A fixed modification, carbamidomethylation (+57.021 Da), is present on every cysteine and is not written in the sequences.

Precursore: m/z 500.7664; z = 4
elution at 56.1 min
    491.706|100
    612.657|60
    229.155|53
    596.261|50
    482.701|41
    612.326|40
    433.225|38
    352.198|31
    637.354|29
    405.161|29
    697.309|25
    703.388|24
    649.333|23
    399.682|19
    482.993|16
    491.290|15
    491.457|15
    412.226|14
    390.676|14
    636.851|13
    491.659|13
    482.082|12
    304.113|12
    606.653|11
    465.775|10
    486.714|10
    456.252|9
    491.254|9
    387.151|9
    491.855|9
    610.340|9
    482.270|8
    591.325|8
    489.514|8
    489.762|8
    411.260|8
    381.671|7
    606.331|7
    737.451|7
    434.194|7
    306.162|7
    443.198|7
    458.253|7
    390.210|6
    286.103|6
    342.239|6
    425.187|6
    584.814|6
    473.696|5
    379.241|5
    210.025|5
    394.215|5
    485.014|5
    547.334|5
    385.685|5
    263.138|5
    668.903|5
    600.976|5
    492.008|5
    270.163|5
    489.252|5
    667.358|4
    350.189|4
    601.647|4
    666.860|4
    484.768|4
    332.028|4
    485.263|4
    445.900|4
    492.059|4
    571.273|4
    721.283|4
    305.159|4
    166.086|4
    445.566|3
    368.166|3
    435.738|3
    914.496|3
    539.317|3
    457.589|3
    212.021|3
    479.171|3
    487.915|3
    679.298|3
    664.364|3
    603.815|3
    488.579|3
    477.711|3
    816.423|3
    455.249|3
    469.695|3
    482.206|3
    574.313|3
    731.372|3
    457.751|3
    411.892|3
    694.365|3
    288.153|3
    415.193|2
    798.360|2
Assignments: {"166.09": "y1 +F", "606.33": "y5", "703.39": "y6 +P", "352.20": "y6^2", "731.37": "y12^2", "487.92": "y12^3", "600.98": "y15^3 +PLE", "539.32": "b5", "270.16": "b5^2", "584.81": "b10^2", "390.21": "b10^3", "649.33": "b11^2 +E", "433.23": "b11^3", "574.31": "b15^3", "612.33": "b16^3 +N", "484.77": "parent-CH4SO^4", "612.66": "b16^3 iso1"}
Call: AKPLEPKWAM(+15.99)EPGRLNF 90%
PTMs: oxidation on M10 | Chemical formula: C92H142N24O24S | Precursor mass error: +0.8 ppm | Explained intensity: 25% | Bonds covered: 7 of 16 | Order not fixed by the main ion series: A1-K2, P3-E5, P6-M10, G13-L15

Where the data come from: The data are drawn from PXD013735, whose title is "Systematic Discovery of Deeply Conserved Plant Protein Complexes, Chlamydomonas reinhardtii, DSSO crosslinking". The sample comes from Chlamydomonas reinhardtii. Sample details: run type: fraction series; strain: UTEX 90; material: whole-cell native extract; treatment: DSSO crosslinking (0.5 mM, 1 hour); extract: size exclusion chromatography fraction of native extract; fraction: SEC fraction 15. The protein sample was treated with chymotrypsin for digestion. Acquired on Orbitrap Fusion Lumos with CID.